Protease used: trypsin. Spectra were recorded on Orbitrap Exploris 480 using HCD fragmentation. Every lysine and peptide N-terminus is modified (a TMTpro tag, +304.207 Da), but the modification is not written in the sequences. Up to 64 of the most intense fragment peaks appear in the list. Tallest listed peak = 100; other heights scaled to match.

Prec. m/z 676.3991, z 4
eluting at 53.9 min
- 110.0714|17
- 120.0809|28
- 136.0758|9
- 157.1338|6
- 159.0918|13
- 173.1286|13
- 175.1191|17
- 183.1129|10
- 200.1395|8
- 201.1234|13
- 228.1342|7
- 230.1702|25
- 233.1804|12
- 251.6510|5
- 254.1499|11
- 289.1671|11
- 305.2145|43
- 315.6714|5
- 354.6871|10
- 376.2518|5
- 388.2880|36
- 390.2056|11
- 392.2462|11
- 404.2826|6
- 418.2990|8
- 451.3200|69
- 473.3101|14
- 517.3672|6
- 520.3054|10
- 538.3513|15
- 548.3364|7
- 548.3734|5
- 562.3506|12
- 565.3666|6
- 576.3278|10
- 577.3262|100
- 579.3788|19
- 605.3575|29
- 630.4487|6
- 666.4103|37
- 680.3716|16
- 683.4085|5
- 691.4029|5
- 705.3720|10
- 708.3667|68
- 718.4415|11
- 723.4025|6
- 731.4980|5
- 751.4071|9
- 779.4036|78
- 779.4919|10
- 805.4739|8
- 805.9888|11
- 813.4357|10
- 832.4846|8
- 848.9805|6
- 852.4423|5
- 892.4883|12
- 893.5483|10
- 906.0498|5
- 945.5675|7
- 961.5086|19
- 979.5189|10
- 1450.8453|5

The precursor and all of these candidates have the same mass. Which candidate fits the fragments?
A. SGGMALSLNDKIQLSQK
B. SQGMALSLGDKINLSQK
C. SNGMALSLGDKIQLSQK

Candidate B, SQGMALSLGDKINLSQK.

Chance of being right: 0.99
Peak labels:
* 173.1286 = internal-LS-CO
* 183.1129 = internal-LS-H2O
* 200.1395 = internal-IN-CO
* 201.1234 = internal-LS
* 228.1342 = internal-IN
* 305.2145 = intact tag
* 392.2462 = b1
* 451.3200 = y1
* 520.3054 = b2
* 548.3364 = internal-DK
* 562.3506 = y2-NH3
* 577.3262 = b3
* 579.3788 = y2
* 605.3575 = internal-GDK
* 666.4103 = y3
* 680.3716 = a4
* 708.3667 = b4
* 718.4415 = internal-LGDK
* 751.4071 = a5
* 779.4036 = b5
* 779.4919 = y4
* 805.9888 = y9++
* 848.9805 = b11++
* 892.4883 = b6
* 906.0498 = y11++
* 961.5086 = b7-H2O
* 979.5189 = b7